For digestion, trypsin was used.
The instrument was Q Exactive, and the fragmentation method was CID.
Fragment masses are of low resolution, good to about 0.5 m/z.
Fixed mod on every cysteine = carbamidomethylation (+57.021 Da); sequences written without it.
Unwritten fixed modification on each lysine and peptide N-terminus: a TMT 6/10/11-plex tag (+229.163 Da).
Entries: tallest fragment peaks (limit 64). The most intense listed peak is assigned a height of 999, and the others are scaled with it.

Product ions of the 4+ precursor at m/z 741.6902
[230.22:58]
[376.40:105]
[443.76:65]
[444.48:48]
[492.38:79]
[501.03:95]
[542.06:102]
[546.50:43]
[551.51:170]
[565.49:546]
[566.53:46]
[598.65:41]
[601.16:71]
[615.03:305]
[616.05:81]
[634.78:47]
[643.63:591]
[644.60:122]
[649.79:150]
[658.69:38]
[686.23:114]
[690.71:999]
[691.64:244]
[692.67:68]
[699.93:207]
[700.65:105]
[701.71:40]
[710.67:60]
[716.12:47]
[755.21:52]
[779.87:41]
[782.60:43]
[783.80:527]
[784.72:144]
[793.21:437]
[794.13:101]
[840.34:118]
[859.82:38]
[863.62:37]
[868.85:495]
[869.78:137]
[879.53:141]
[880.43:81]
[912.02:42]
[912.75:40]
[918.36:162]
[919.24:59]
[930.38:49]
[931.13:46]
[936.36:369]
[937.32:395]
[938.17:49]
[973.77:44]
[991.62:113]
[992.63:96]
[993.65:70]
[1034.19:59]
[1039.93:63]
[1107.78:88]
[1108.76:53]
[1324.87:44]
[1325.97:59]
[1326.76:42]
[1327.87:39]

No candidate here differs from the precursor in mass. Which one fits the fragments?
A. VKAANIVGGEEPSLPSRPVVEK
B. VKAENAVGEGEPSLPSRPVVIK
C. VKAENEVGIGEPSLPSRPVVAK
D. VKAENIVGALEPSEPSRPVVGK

Option C. A count of matched b and y ions gives 8 for A, 12 for B, 21 for C and 11 for D.

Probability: 99%
Ion assignments: 376.40 -> y1; 443.76 -> b4^2; 501.03 -> b5^2; 542.06 -> y8^2; 546.50 -> y3; 565.49 -> b6^2; 615.03 -> b7^2; 643.63 -> b8^2; 690.71 -> y11^2; 699.93 -> b9^2; 755.21 -> y12^2; 783.80 -> y13^2; 793.21 -> b11^2; 840.34 -> y14^2; 868.85 -> y15^2; 879.53 -> y21^3; 918.36 -> y16^2; 1039.93 -> y18^2